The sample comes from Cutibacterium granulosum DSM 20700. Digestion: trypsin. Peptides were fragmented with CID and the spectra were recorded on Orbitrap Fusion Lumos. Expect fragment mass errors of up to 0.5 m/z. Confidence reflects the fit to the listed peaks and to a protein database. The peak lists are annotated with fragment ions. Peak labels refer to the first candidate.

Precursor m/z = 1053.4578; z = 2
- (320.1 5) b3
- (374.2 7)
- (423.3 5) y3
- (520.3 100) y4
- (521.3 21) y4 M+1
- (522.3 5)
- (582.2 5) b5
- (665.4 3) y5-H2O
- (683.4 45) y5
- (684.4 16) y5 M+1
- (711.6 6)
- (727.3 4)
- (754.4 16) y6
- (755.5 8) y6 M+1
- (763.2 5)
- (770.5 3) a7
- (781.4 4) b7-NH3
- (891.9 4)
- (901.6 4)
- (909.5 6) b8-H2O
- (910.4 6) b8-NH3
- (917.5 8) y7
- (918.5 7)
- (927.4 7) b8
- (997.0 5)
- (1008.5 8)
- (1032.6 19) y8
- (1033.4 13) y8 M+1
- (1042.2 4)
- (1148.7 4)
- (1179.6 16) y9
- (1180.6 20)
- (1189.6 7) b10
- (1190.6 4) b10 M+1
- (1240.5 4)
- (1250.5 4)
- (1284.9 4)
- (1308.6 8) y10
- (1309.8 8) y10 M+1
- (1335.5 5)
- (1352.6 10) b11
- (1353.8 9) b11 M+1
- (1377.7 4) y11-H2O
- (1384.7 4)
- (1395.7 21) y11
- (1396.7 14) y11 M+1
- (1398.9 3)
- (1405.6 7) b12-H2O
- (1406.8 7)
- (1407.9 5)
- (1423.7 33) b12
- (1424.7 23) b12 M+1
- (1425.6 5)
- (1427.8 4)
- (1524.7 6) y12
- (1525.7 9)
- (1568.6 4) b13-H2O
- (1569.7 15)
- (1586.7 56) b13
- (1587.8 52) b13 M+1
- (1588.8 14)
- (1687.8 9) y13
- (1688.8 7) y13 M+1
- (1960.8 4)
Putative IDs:
* GFDVYESEFDYAYPFEK (confidence 0.99)
Mods: none
Formula: C101H128N18O32
Theoretical neutral mass: 2104.8942 Da
Precursor mass error: +3.2 ppm
Bond coverage: 12 of 16